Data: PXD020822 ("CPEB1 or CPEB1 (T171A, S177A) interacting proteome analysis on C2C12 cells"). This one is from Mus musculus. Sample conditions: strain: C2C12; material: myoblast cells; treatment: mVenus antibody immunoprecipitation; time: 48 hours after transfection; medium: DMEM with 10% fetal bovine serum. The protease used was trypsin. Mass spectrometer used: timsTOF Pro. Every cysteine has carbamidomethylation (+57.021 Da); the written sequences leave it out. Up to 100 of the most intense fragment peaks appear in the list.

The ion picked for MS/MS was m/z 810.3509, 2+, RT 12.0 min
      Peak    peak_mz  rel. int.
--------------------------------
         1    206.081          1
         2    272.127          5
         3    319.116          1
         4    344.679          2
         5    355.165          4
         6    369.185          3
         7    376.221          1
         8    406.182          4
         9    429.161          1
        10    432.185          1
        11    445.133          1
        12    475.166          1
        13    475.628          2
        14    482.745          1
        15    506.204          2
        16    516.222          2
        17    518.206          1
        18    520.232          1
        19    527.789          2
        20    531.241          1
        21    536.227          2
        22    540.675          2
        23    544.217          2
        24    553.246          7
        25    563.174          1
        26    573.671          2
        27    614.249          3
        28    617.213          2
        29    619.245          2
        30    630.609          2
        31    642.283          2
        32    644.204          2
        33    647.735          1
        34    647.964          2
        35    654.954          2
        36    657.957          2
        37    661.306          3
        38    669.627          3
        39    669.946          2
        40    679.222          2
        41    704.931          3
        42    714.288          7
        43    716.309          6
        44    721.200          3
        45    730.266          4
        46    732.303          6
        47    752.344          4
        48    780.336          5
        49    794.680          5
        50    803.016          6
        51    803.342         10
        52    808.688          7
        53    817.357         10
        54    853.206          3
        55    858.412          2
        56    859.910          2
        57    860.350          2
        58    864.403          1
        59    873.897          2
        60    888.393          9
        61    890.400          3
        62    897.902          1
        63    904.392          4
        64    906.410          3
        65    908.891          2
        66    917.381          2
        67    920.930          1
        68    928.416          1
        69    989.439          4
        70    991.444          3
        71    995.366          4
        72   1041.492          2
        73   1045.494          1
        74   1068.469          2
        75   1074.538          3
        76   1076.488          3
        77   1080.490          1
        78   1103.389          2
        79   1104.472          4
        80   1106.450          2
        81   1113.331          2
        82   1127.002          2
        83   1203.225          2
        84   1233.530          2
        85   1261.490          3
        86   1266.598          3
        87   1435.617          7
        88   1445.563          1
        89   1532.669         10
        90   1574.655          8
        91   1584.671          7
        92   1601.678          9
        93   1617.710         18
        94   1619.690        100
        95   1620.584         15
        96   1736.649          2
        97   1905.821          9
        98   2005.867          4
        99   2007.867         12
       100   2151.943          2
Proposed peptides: {"SVTPEDTGTYYCAR": "35%", "SRM[Oxidation]DTPPSTNCTHV with an M+1 precursor": "10%", "something else": "55%"}
Different peptides fit this precursor.
Fragment matches under the best match: 1619.690 prec; 1532.669 y_13; 888.393 b_9; 732.303 y_5; 406.182 y_3; 890.400 y_7; 991.444 y_8; 1106.450 y_9; 1445.563 b_13